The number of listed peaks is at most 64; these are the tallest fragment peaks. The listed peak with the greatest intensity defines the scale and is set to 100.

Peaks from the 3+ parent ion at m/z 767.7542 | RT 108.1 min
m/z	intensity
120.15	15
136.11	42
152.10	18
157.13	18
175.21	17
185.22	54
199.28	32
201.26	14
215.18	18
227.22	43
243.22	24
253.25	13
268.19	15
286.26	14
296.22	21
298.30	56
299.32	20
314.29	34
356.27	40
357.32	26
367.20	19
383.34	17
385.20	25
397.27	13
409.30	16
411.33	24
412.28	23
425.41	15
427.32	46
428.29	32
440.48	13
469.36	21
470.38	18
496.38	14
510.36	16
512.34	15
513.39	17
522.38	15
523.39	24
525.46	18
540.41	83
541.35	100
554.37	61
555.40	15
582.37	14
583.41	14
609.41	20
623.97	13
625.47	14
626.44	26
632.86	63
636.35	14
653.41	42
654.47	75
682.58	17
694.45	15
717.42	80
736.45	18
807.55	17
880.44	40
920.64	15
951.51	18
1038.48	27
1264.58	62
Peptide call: IALIELITAVPESAYYGT[Dehydrated]PAAR
Probability: 0.80
Neutral mass: 2300.241 Da
Peak labels:
b(5) 540.41
y(7) 717.42
y(12)^2+ 632.86
y(12) 1264.58
y(6) 554.37
b(3) 298.30
b(2) 185.22
Y immonium 136.11
b(6) 653.41
y(8) 880.44
y(10) 1038.48
b(4) 411.33
a(2) or y(1)-H2O 157.13
y(9) 951.51
y(13)^2+ 682.58
y(1) 175.21
a(4) 383.34
b(5)-H2O 522.38
a(5) 512.34
y(6) isotope 555.40
b(9)-H2O 920.64
a(6) 625.47
y(4)-NH3 397.27

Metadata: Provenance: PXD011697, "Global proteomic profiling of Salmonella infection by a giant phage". This one is from Salmonella phage SPN3US. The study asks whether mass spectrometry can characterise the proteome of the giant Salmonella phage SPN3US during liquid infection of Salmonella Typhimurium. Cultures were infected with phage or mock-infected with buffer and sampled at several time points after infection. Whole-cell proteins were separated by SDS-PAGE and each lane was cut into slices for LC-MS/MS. Sample details: material: cells; medium: M9CA medium with glucose. Proteolysis: trypsin. The instrument in this experiment was Orbitrap Fusion Lumos. The fragment scans are low resolution (about ±0.5 m/z).